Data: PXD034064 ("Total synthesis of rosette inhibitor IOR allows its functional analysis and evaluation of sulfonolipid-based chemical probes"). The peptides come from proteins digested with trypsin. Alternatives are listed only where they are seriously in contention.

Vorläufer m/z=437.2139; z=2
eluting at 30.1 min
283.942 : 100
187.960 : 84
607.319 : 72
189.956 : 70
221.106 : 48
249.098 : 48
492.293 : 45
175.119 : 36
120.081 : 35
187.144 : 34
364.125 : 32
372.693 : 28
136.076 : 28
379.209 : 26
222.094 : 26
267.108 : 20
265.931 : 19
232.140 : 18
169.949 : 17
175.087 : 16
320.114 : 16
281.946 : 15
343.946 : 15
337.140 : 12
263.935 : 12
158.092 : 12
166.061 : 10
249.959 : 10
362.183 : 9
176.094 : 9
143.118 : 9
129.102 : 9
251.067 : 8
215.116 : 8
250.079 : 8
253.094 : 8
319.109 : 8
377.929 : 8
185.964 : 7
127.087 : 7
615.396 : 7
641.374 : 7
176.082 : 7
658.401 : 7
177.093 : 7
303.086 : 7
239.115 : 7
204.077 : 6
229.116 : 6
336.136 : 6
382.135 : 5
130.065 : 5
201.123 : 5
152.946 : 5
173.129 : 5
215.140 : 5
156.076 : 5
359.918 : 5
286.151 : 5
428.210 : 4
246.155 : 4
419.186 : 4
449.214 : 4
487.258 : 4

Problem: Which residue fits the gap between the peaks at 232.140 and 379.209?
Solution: Measured gap 147.069 versus residue mass 147.068: a match to phenylalanine (F).

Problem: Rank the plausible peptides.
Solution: EHDLFGR
Confidence in the match: confident, 99%

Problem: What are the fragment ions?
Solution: 120.081 imm(F), 158.092 y1-17, 175.119 y1, 215.116 y2-17, 232.140 y2, 239.115 a2, 249.098 b2-18, 267.108 b2, 362.183 y3-17, 364.125 b3-18, 372.693 y6^2, 379.209 y3, 382.135 b3, 428.210 prec-18^2, 492.293 y4, 607.319 y5